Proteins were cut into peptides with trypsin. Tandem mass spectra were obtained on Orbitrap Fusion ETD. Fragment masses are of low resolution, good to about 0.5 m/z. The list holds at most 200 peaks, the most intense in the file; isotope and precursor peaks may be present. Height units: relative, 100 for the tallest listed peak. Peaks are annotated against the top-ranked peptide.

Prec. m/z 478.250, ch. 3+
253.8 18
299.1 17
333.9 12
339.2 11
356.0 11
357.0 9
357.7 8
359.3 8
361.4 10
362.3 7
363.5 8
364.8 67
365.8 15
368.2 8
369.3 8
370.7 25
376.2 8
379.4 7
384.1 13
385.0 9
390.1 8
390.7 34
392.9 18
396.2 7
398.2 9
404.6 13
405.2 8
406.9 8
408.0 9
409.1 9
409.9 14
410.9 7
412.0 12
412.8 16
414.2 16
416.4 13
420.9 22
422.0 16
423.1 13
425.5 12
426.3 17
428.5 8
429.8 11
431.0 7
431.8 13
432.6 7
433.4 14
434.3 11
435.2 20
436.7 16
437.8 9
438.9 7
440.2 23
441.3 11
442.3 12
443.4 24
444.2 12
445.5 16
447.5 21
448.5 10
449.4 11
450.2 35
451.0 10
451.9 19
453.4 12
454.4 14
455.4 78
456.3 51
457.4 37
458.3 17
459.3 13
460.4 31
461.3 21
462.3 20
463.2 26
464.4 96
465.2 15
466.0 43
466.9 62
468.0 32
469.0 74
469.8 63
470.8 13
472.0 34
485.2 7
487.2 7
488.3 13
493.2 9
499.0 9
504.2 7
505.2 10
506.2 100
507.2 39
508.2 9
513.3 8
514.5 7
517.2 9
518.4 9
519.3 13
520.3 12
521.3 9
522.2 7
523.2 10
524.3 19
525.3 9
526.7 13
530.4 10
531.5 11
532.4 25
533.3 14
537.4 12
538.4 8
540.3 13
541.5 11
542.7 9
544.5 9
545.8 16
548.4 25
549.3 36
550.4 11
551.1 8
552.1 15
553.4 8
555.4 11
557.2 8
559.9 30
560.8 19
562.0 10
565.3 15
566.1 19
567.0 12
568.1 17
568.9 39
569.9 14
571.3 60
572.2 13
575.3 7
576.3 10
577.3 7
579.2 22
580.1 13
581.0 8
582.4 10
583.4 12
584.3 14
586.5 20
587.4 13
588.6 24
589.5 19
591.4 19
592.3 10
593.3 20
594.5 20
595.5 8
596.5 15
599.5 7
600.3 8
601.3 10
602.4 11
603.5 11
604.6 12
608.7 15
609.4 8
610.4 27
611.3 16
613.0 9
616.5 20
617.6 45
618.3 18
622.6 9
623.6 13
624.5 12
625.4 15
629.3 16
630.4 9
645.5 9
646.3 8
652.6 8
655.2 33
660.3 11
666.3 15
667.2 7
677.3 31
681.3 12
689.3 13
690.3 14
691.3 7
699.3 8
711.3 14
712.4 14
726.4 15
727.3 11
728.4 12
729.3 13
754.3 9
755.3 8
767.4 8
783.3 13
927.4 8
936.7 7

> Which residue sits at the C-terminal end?
R, that is, arginine.

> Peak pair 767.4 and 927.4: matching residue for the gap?
The match is cysteine (C) with carbamidomethylation: gap 160.0, residue mass 160.0.

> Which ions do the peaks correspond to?
y3 +FSR at 409.1; y4 +P at 506.2; y5 +C(+57.02) at 666.3; b5 at 583.4; b7 +PS at 767.4; b8 +C(+57.02) at 927.4; b8++ at 464.4; y4 isotope at 507.2; y5 isotope at 667.2

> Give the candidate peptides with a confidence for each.
- VIRVDPSC(+57.02)PFSR (confidence 90%)